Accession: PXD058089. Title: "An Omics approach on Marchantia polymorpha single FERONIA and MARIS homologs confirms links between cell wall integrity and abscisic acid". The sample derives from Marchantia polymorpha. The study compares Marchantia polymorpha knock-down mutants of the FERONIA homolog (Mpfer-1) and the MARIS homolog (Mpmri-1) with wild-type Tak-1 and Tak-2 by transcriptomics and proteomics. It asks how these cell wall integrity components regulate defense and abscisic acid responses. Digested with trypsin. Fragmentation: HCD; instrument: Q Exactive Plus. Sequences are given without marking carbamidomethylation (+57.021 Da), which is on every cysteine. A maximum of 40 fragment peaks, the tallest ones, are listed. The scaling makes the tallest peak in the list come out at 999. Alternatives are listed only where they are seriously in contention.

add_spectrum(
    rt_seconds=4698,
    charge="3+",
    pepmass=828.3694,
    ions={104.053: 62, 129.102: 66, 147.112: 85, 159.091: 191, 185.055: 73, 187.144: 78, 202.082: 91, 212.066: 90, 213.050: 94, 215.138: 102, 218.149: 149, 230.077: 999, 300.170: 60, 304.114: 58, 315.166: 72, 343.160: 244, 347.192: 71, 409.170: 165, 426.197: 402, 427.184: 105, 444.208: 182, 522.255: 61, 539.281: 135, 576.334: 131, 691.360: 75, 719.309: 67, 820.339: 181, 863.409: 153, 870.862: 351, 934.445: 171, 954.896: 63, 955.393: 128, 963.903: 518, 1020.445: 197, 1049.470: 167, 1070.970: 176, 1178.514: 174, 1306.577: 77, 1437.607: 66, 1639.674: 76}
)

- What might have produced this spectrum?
  DNLTLWTSDMQEDAGDDTKEAK
Certainty: secure, 99%

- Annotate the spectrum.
  230.077 = b2 | 963.903 = y17++ | 426.197 = b4-H2O | 870.862 = y16++ | 343.160 = b3 | 1020.445 = y18++ | 159.091 = W immonium | 444.208 = b4 | 820.339 = y15++ | 1070.970 = y19++ | 1178.514 = y11 | 934.445 = y9 | 1049.470 = y10 | 863.409 = y8 | 218.149 = y2 | 539.281 = b5-H2O | 576.334 = y5 | 955.393 = y17-NH3++ | 427.184 = b4-NH3 | 215.138 = internal-LT | 213.050 = b2-NH3 | 202.082 = a2 | 212.066 = b2-H2O | 147.112 = y1 | 187.144 = internal-LT-CO | 1306.577 = y12 | 1639.674 = y15 | 691.360 = y6 | 315.166 = a3 | 347.192 = y3 | 719.309 = y13++ | 1437.607 = y13 | 129.102 = y1-H2O | 954.896 = y17-H2O++ | 104.053 = M immonium | 300.170 = internal-LW | 304.114 = internal-TSD